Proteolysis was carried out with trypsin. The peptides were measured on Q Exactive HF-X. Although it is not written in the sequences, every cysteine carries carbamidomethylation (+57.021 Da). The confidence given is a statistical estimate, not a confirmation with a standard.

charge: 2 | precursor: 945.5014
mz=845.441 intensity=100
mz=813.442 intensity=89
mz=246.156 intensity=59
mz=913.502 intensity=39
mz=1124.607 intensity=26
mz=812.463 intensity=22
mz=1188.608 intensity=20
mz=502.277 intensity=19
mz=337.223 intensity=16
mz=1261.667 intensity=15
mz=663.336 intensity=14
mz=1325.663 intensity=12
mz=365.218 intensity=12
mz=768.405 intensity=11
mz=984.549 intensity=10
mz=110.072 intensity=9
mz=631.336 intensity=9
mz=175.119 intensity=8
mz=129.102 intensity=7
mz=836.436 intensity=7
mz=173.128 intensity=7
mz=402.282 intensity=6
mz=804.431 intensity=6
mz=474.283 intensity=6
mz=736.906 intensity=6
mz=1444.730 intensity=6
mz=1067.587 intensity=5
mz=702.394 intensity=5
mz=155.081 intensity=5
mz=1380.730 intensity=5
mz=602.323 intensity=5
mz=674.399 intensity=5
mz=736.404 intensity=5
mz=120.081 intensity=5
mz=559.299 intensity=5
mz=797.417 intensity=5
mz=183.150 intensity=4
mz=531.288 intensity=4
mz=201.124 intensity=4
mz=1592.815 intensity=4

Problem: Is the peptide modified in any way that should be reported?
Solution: Yes. The peptide carries the following: oxidation on M9.

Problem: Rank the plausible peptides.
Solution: SLPGPIHGM(+15.99)ATPLAGIDAR
Chance of being right: 0.99
Other possibilities: n/a

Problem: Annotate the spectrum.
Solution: 845.44 [y17^2+]; 813.44 [y17-CH4SO^2+]; 246.16 [y2]; 913.50 [y9]; 1124.61 [y12-CH4SO]; 812.46 [y8]; 1188.61 [y12]; 502.28 [internal-PGPIH]; 1261.67 [y13-CH4SO]; 663.34 [y13^2+]; 1325.66 [y13]; 365.22 [internal-LPGP]; 768.41 [y15^2+]; 984.55 [y10]; 110.07 [imm. H]; 631.34 [y13-CH4SO^2+]; 175.12 [y1]; 836.44 [y17-H2O^2+]; 173.13 [a2]; 736.91 [y15-CH4SO^2+ M+1]; 1067.59 [y11-CH4SO]; 702.39 [b7]; 155.08 [internal-PG]; 602.32 [y6]; 674.40 [a7]; 736.40 [y15-CH4SO^2+]; 559.30 [internal-PGPIHG]; 531.29 [y5]; 201.12 [b2]; 1592.82 [y16]